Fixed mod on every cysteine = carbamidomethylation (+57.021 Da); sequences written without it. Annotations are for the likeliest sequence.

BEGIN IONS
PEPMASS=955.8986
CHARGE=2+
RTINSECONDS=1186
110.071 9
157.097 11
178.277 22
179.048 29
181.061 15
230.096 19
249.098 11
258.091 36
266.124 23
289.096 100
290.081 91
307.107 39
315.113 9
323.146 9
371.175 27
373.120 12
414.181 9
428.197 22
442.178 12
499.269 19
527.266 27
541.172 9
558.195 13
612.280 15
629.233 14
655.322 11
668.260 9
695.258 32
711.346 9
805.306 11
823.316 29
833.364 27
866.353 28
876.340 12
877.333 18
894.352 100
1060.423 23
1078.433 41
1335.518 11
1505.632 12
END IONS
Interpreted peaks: y1+ +C = 179.048; y2+ +Q = 307.107; y7+ = 833.364; b2+ +HQ = 266.124; b3+ +G = 323.146; b6+ +PCD = 695.258; b7+ +Q = 823.316; b8+ +A = 894.352; b10+ +PS = 1078.433; b12+ +PC = 1335.518; b12++ = 668.260; b14+ +LG = 1505.632; y2-H2O+ = 289.096; y2-NH3+ = 290.081; b2-NH3+ = 249.098; b7-H2O+ = 805.306; b8-H2O+ = 876.340; b8-NH3+ = 877.333; b10-H2O+ = 1060.423; a8+ = 866.353; internal GV = 157.097; internal PC-CO = 230.096; internal PC = 258.091; internal GPC = 315.113; internal PCL = 371.175; internal PCD = 373.120; internal PCLG = 428.197; internal PSPC = 442.178; internal PCLGV = 527.266; internal PSPCLG = 612.280; internal PCLGVQ = 655.322; H immonium = 110.071
Sequence: HQGPCDQAPSPCLGVQC - 0.99
Mods: only the fixed ones
Elemental formula: C76H119N25O27S3
Calculated mass: 1909.7869 Da
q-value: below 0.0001
Source protein: Agrin (AGRN, O00468)
Residues: 457-473
Taxon: Homo sapiens
Peptide ends: one end was not made by the enzyme
Order not fixed by the main ion series: H1-Q2, P4-D6, P9-S10, P11-C12, L13-G14

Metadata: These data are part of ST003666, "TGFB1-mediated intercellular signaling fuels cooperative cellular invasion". Origin (species): Homo sapiens. Experimental condition: material: conditioned medium; strain: follower subpopulation. The sample was digested using trypsin. Instrument: Thermo Orbitrap Fusion Lumos Tribrid; fragmentation: HCD.